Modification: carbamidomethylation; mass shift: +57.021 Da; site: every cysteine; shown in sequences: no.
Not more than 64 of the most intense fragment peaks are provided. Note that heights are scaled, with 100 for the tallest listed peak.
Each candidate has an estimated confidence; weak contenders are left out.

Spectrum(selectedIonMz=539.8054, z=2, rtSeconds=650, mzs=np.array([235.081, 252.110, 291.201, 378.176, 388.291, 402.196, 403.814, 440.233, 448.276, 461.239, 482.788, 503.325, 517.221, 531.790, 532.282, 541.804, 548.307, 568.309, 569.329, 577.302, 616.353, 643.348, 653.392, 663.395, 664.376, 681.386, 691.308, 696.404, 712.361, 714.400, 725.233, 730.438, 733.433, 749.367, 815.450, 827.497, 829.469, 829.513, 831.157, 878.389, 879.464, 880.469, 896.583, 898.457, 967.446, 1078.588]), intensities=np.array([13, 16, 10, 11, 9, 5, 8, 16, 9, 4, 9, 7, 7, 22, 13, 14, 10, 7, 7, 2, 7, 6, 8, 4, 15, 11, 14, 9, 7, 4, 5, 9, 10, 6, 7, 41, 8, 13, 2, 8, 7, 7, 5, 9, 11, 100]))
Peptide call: NHPNIDKLK
Chance of being right: 99%
Could also be: none close
PTMs: none
Formula: C47H79N15O14
Precursor mass error: +2.9 ppm
Matched intensity: 24%
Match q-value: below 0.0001
Residues the ladder does not order: N4-I5, K7-K9
Annotation:
* 388.291 = y(3)
* 503.325 = y(4)
* 730.438 = y(6)
* 827.497 = y(7)
* 482.788 = y(8) 2+
* 252.110 = b(2)
* 691.308 = b(6)
* 235.081 = b(2)-NH3
* 568.309 = int. PNIDK

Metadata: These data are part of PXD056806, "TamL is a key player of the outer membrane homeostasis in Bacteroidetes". The sample was obtained from Flavobacterium johnsoniae. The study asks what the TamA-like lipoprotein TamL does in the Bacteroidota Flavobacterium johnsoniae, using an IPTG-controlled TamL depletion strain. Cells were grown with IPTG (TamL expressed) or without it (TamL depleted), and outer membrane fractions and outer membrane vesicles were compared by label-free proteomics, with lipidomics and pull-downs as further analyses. Conditions of this sample: medium: CYE medium. Digest: trypsin. Analysis was carried out on timsTOF Pro.